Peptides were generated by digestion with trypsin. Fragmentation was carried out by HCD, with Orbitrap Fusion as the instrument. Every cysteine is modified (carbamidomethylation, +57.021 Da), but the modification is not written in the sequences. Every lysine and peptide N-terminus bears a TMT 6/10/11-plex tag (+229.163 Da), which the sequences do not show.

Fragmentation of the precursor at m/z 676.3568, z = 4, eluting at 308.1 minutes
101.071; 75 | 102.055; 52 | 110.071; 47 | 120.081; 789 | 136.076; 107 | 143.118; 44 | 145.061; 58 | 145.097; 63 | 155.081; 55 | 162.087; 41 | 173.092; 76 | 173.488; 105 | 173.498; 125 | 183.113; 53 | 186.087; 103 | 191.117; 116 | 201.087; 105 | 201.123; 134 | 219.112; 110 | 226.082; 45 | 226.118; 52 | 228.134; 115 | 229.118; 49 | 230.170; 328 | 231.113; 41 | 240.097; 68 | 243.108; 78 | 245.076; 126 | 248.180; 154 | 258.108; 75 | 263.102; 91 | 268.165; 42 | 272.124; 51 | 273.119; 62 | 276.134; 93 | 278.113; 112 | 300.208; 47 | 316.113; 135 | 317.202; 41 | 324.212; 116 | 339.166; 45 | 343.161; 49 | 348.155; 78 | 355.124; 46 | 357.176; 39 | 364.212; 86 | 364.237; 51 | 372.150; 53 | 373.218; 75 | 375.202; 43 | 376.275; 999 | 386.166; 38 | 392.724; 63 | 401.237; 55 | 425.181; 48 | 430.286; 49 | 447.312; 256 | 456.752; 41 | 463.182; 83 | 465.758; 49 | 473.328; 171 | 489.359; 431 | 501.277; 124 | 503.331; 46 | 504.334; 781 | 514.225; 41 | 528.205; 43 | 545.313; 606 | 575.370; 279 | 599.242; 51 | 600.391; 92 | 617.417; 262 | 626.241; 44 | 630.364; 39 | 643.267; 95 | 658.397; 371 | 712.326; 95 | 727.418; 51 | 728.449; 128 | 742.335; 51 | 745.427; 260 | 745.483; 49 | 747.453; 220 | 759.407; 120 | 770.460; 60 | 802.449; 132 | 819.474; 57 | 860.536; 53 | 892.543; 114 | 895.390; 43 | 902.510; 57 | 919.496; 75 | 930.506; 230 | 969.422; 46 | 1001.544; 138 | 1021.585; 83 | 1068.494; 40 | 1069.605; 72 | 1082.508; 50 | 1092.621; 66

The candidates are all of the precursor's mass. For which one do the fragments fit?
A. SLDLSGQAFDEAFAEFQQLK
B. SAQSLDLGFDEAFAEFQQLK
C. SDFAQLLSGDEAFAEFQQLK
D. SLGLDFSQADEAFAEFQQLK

A
Count the b and y ions that match: 14 for A, 9 for B, 8 for C and 10 for D.

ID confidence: secure
Fragment ions: 101.071 -> imm Q, 102.055 -> imm E, 120.081 -> imm F, 145.061 -> internal SG, 173.092 -> internal EA-CO, 183.113 -> internal LS-H2O, 186.087 -> internal GQ, 191.117 -> internal AF-CO, 201.087 -> internal EA, 201.123 -> internal LS, 219.112 -> internal AF, 229.118 -> internal LD, 230.170 -> cleaved tag, 245.076 -> internal DE, 263.102 -> internal FD, 273.119 -> internal SGQ, 276.134 -> internal FQ, 316.113 -> internal DEA, 317.202 -> b1+, 348.155 -> internal EAF, 376.275 -> y1+, 430.286 -> b2+, 463.182 -> internal AFDE, 489.359 -> y2+, 545.313 -> b3+, 600.391 -> y3-NH3+, 617.417 -> y3+, 658.397 -> b4+, 727.418 -> b5-H2O+, 728.449 -> y4-NH3+, 745.427 -> b5+, 802.449 -> b6+, 892.543 -> y5+, 902.510 -> a7+, 930.506 -> b7+, 1001.544 -> b8+, 1021.585 -> y6+, 1092.621 -> y7+